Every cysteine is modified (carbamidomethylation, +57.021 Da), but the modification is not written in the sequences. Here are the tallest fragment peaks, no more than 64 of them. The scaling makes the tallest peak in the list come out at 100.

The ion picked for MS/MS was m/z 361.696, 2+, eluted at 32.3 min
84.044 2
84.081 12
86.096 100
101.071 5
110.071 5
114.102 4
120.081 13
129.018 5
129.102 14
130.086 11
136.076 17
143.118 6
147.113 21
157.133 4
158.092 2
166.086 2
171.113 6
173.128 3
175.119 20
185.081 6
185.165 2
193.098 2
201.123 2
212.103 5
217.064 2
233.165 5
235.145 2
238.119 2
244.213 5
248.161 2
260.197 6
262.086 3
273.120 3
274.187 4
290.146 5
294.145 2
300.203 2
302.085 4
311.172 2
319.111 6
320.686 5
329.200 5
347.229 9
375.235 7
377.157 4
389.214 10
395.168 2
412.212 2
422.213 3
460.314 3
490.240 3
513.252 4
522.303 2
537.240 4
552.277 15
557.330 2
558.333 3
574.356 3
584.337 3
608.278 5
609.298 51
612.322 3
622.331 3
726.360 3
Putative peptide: IGGFNSK
Probability correct: 0.80
Peak labels:
84.081 K-NH3 immonium
86.096 L/I immonium
120.081 F immonium
129.102 y1-H2O
130.086 y1-NH3
143.118 a2
147.113 y1
171.113 b2
552.277 y5
609.298 y6

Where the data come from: The biological material was derived from Entamoeba histolytica HM-1:IMSS. Experimental condition: strain: HM-1:IMSS; material: trophozoites; genotype: empty vector (pEhEx-HA mock); treatment: DSP crosslinking; medium: BIS medium; extract: anti-HA co-immunoprecipitation eluate. Proteins were subjected to digestion with trypsin. The spectra were recorded on Orbitrap Fusion Lumos.